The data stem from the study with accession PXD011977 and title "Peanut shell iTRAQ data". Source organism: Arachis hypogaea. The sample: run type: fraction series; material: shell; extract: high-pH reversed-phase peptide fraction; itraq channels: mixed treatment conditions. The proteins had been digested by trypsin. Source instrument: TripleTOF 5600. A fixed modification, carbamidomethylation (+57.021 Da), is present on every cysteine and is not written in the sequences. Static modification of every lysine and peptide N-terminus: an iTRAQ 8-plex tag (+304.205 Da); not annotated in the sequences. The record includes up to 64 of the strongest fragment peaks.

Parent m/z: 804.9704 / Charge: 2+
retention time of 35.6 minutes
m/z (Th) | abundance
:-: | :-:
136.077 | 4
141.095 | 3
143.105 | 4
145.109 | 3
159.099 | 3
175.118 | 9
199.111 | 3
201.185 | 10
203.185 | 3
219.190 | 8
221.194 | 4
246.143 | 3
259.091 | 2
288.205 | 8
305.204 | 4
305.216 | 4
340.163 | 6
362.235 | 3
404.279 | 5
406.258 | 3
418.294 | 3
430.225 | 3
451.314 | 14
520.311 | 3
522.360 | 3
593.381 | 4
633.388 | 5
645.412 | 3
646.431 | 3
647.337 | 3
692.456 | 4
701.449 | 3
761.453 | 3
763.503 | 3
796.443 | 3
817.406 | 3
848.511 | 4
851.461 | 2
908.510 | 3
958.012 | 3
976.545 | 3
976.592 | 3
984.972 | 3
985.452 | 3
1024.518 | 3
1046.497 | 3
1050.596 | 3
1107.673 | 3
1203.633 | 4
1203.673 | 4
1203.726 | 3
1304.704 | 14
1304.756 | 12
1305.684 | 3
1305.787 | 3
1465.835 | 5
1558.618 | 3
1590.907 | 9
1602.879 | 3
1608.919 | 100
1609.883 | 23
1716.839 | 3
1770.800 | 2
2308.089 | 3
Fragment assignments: {"175.118": "y1", "288.205": "y2", "305.216": "intact tag", "406.258": "b1", "520.311": "b2", "633.388": "b3", "761.453": "b4", "796.443": "prec-NH3 2+", "848.511": "y8", "908.510": "b5", "976.545": "y9", "1050.596": "b7", "1203.673": "y11", "1304.704": "b10-NH3"}
Possible peptides: {"TNLQFAALSALR": "very high"}
Molecular formula: C65[13C]7H121N20[15N]O20
Matched intensity: 18%
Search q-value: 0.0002
Protein's organism: Arachis hypogaea
Neutral mass: 1607.926 Da
Order taken from the database: L8-A10